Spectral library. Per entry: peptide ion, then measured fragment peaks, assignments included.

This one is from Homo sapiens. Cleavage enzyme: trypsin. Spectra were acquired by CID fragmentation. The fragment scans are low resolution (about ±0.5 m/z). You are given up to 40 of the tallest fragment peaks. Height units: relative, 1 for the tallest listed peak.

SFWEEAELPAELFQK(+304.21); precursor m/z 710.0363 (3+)
363.7:0.08
451.4:0.49 y1
522.5:0.06
558.1:0.08
562.6:0.09 y2-NH3
569.0:1.00 y7^2+
569.8:0.09
579.5:0.25 y2
580.5:0.17
595.9:0.10
598.4:0.06
625.5:0.49 y8^2+
638.2:0.05
646.8:0.07
662.0:0.20
671.5:0.32
677.7:0.06
679.5:0.07 b5
686.5:0.08
688.8:0.07
689.9:0.17 y9^2+
693.6:0.06
699.1:0.08
718.5:0.17
725.5:0.09 y10^2+
726.4:0.08
775.2:0.43 b13^2+
790.4:0.06 y11^2+
796.3:0.09
839.9:0.10
855.2:0.06
868.5:0.05
879.6:0.24 b7
949.7:0.12
957.2:0.17
974.5:0.10 b8-H2O
975.6:0.05 b8-H2O 13C
992.6:0.34 b8
993.7:0.06 b8 13C
1402.9:0.07 b12
Confidence: firm, 99%